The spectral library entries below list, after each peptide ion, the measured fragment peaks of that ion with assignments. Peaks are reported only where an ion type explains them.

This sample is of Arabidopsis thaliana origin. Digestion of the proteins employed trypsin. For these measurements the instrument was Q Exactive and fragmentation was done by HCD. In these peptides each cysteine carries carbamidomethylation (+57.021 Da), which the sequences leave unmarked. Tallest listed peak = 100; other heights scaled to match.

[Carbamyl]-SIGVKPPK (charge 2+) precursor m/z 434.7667
[70.066,16] Imm-P,
[72.082,7] Imm-V,
[84.081,9] Imm-K-NH3,
[86.097,100] Imm-L/I,
[103.051,5] a1,
[129.102,19] y1-H2O,
[131.045,9] b1,
[147.113,8] y1,
[226.119,17] b2-H2O,
[226.154,4] y2-H2O,
[244.129,4] b2,
[244.165,9] y2,
[301.150,15] b3,
[313.205,11] y6++,
[323.207,10] y3-H2O,
[341.218,67] y3,
[369.747,16] y7++,
[382.245,5] internal-GVKP,
[400.218,3] b4,
[426.254,6] parent-NH3++,
[469.313,11] y4,
[568.380,4] y5,
[625.403,48] y6
Chance of being right: 0.90